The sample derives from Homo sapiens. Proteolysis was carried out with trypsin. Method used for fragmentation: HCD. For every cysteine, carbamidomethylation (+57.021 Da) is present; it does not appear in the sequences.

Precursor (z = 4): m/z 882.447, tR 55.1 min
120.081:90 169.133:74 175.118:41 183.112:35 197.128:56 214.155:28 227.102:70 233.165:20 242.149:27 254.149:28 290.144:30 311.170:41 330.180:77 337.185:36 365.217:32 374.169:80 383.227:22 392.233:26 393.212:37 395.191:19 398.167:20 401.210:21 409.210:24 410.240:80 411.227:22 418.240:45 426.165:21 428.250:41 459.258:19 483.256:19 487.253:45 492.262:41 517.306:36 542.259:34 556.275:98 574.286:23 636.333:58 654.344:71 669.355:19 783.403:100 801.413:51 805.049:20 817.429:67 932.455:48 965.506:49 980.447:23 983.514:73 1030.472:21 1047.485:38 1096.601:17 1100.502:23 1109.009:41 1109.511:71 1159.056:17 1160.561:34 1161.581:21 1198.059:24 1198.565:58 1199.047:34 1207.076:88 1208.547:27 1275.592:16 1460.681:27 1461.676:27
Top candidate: QLSVPEFISLPVGTVENQQGQDIDDNWVKDR
Confidence: 0.90
Alternatives: none in contention
Modified residues: none | Share of listed intensity explained: 71% | Taxon: Homo sapiens | Neutral mass: 3525.759 Da
Labelled peaks: b7-H2O (783.40), imm F (120.08), y21 2+ (1207.08), b4-H2O (410.24), PEF internal (374.17), VP-CO internal (169.13), b9-H2O (983.51), y19 2+ isotope (1109.51), b6 (654.34), PE internal (227.10), y6 (817.43), b6-H2O (636.33), y21-NH3 2+ (1198.57), VP internal (197.13), b7 (801.41), y7 (932.46), PEFI internal (487.25), y3 (418.24), b3-H2O (311.17), y1 (175.12), y19 2+ (1109.01), b4 (428.25), y8 (1047.49), y4 (517.31), y9 (1160.56), y2 (290.14), PVG internal (254.15), a2 (214.16), y12 isotope (1461.68), y12 (1460.68), b2 (242.15), y21-H2O 2+ (1198.06), y16 2+ (980.45), PEFIS internal (574.29), y19-NH3 2+ (1100.50), b4-NH3 (411.23), y3-NH3 (401.21), y21 3+ (805.05), b10-H2O (1096.60), y10 (1275.59)